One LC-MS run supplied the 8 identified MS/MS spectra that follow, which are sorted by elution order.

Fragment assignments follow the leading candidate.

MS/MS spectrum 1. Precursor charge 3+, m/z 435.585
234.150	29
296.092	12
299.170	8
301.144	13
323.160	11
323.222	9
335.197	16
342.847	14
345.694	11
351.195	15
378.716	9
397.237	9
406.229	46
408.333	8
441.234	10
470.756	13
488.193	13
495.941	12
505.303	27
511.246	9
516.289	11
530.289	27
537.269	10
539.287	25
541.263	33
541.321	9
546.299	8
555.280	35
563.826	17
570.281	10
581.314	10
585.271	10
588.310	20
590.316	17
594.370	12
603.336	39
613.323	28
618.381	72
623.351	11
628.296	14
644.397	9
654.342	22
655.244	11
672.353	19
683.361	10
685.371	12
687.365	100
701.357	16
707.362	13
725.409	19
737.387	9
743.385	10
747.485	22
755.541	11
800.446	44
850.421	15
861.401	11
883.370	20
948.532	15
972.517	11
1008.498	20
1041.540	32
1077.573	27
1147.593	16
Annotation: y3 335.197, y4 406.229, y5 505.303, y6 618.381, y9 948.532, y10 1077.573, y10²⁺ 539.287, y11²⁺ 603.336, b6 687.365, b7 800.446, y10-H2O²⁺ 530.289, b5-H2O 541.263
Proposed peptide: VKESDKLVATSK
How sure: firm, 99%
Calculated mass: 1303.7347 Da; Species: Homo sapiens

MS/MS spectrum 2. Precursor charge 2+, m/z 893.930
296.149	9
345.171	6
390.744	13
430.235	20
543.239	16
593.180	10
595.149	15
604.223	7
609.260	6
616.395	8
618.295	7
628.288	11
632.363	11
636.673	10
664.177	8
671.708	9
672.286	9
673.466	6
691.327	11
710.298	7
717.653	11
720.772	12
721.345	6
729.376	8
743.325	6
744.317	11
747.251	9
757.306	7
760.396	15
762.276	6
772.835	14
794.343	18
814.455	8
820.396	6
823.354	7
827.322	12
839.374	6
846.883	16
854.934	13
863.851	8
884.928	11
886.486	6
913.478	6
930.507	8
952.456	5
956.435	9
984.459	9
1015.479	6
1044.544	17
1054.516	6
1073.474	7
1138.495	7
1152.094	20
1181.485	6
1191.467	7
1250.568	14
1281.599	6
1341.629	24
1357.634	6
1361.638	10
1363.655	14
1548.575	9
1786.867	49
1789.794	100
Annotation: y4 430.235, y7 760.396, y9 930.507, y10 1044.544, b5 543.239, b6 672.286, b7 743.325, b13 1357.634, y9-NH3 913.478, y13-H2O 1341.629, b11-NH3 1138.495, precursor-H2O²⁺ 884.928, precursor 1786.867
Proposed peptide: VQAEDEANGLQTTPASR
How sure: good, 90%
Calculated mass: 1785.8493 Da; Species: Homo sapiens

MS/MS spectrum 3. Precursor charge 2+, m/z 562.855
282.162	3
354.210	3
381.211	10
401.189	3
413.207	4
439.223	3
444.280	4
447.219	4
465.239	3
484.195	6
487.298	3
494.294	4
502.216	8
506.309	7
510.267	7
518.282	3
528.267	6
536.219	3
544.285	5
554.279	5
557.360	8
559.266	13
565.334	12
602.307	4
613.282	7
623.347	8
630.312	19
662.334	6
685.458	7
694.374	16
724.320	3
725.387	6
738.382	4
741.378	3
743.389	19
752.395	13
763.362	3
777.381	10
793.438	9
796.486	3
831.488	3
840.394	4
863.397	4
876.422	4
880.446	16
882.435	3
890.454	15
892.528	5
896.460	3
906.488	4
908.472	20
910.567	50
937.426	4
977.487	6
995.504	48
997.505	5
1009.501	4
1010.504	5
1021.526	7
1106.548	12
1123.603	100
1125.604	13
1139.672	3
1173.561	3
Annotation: y4 444.280, y5 557.360, y6 685.458, y8 910.567, y9²⁺ 506.309, y7-NH3 796.486
Proposed peptide: ITPQKLPSLK
How sure: good, 90%
Calculated mass: 1123.6965 Da; Species: Homo sapiens
Apparently also in the isolation window: KSDVEAIFSK, charge 2, m/z 562.30; its peaks: y3 381.211, y4 494.294, b5 559.266, y5 565.334, y6 694.374, b7 743.389, y7 793.438, b8 890.454, y8 908.472, b9 977.487, y9 995.504

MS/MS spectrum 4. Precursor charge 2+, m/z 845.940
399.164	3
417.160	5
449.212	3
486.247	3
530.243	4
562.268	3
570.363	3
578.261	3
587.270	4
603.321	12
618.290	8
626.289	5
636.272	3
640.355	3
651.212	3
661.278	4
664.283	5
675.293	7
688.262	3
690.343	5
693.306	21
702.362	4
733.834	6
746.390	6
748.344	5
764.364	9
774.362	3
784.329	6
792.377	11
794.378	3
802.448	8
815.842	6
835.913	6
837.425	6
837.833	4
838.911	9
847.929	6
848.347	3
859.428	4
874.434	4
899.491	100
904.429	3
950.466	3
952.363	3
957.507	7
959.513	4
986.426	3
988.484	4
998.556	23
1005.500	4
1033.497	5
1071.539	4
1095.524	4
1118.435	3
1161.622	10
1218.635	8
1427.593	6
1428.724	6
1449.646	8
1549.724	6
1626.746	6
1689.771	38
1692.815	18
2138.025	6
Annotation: y7 802.448, y8 899.491, y9 998.556, y10 1161.622, y11 1218.635, b5 530.243, b6 693.306, b7 792.377, b6-H2O 675.293, b7-H2O 774.362, precursor-NH3²⁺ 837.425, int TEEG 417.160
Proposed peptide: ITEEGYVPTAQDVLR
How sure: good, 90%
Calculated mass: 1689.8574 Da; Species: Homo sapiens

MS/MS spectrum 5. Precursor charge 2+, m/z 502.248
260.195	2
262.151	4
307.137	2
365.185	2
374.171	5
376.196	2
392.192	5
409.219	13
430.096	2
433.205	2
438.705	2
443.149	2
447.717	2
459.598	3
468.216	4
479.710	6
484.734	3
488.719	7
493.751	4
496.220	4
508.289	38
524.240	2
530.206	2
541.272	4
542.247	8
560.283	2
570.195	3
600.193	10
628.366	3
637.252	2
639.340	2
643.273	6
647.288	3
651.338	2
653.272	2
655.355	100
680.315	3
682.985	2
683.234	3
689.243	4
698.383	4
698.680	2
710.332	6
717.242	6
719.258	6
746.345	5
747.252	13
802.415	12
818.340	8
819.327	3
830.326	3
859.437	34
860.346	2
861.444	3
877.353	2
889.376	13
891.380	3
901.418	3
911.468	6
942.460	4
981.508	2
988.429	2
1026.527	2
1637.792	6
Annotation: y2 262.151, y3 409.219, y4 508.289, y5 655.355, y6 802.415, y7 859.437, b5 496.220, y3-NH3 392.192
Proposed peptide: GSGFFVFSR
How sure: firm, 99%
Calculated mass: 1002.4923 Da

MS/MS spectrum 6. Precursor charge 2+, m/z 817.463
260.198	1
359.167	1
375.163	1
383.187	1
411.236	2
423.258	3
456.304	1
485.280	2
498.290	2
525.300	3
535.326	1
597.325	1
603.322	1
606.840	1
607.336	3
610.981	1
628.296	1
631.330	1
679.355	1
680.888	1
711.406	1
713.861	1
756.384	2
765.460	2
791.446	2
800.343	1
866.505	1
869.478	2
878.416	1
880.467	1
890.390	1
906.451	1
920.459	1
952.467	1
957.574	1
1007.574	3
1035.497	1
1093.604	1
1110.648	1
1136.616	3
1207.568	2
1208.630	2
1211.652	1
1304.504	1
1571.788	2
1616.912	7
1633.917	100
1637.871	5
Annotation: y2 260.198, y3 423.258, y6 765.460, y8 1007.574, y9 1136.616, b7 756.384, b8 869.478, b11 1211.652, b10-NH3 1093.604, b11-H2O²⁺ 597.325, b12-NH3²⁺ 679.355, precursor 1633.917
Proposed peptide: KGIQAEEILQTYLK
How sure: good, 90%
Calculated mass: 1632.9087 Da

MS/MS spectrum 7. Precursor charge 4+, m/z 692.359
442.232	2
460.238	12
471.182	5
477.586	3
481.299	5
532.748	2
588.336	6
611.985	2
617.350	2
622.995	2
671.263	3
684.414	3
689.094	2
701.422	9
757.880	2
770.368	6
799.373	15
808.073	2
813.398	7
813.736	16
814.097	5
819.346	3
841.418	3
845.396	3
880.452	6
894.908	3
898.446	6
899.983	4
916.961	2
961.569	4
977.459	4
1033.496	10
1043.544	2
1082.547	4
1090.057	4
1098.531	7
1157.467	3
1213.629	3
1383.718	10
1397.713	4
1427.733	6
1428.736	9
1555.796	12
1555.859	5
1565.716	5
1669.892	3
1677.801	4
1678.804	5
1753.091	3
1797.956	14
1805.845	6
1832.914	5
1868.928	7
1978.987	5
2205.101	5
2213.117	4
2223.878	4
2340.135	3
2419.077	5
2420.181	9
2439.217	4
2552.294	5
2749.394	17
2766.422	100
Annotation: y4 460.238, y5 588.336, y6 701.422, y8 961.569, y8²⁺ 481.299, y12 1427.733, y13 1555.796, y15 1797.956, y21³⁺ 813.398, b7 799.373, b8 898.446, b10 1098.531, b16 1805.845, b18²⁺ 1033.496, b19²⁺ 1090.057, y4-H2O 442.232, y21-H2O 2420.181, b8-H2O 880.452, b16-NH3²⁺ 894.908, precursor 2766.422, y21³⁺ M+1 813.736, y12 M+1 1428.736
Proposed peptide: KSLPEEDVAEIQHAEEFLIKPESK
How sure: good, 90%
Calculated mass: 2765.4123 Da; Species: Homo sapiens

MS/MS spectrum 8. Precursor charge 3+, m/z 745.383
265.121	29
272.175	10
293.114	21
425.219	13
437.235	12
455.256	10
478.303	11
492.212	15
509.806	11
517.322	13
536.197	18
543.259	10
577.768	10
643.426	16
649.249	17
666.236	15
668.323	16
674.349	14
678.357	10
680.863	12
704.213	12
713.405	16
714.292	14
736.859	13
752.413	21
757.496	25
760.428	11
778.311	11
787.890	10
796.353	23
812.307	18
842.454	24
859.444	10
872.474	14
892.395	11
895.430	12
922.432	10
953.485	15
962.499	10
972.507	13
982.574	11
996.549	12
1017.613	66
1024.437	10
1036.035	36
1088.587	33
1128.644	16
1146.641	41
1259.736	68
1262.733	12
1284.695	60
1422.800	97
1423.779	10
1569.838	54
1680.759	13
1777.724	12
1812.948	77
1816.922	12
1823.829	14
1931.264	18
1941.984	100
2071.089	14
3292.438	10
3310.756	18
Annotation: y6 757.496, y8 1017.613, y9 1146.641, y10 1259.736, y11 1422.800, y12 1569.838, y13²⁺ 842.454, y14 1812.948, y15 1941.984, y16²⁺ 1036.035, b2 293.114, b6 812.307, y9-H2O 1128.644, y15-H2O²⁺ 962.499, a2 265.121
Proposed peptide: YEEENFYLEPYLKEVIR
How sure: good, 90%
Calculated mass: 2233.0943 Da; Species: Homo sapiens

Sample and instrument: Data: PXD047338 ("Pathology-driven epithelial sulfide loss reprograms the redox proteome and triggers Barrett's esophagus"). Origin (species): Homo sapiens. Sample details: material: esophageal biopsy. Proteins were digested with trypsin. Run on timsTOF Pro 2.